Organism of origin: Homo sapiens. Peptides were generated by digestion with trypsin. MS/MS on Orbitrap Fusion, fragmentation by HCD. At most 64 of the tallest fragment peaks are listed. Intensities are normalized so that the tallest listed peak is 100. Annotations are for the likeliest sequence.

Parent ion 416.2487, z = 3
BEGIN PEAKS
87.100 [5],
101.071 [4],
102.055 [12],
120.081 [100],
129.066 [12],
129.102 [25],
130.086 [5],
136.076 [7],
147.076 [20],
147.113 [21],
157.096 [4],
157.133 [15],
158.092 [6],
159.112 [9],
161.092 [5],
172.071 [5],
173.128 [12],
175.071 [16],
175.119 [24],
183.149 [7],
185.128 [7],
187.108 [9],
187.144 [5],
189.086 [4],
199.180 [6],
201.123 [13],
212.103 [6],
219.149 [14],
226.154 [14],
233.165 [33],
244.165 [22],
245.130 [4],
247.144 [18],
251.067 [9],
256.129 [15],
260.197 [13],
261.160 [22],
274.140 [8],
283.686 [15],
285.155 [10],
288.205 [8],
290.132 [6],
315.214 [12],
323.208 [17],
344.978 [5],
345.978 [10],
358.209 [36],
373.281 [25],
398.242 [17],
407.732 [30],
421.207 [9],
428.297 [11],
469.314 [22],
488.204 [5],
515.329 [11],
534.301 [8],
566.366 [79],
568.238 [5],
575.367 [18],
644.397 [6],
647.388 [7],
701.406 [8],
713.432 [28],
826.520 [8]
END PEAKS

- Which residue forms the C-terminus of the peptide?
  Lysine, symbol K.

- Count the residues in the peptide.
  Peptide length = 11 residues.

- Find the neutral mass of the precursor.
  The value is 1245.724 Da, the product of (m/z − 1.00728) and 3.

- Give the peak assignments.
  y1: 147.113
y2: 244.165
y4: 469.314
y5: 566.366
y5^2: 283.686
y6: 713.432
y7: 826.520
b2: 175.071
b3: 274.140
b4: 421.207
y1-H2O: 129.102
y1-NH3: 130.086
y2-H2O: 226.154
b3-H2O: 256.129
a2: 147.076
PPK internal: 323.208
imm. F: 120.081

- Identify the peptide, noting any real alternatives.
  SSVFIFPPKPK (confidence 0.99)

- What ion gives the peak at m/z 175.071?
  The annotation at m/z 175.071 is b2, which stands for the first 2 residues (SS), charge 1+.

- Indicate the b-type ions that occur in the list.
  b2, b3 and b4.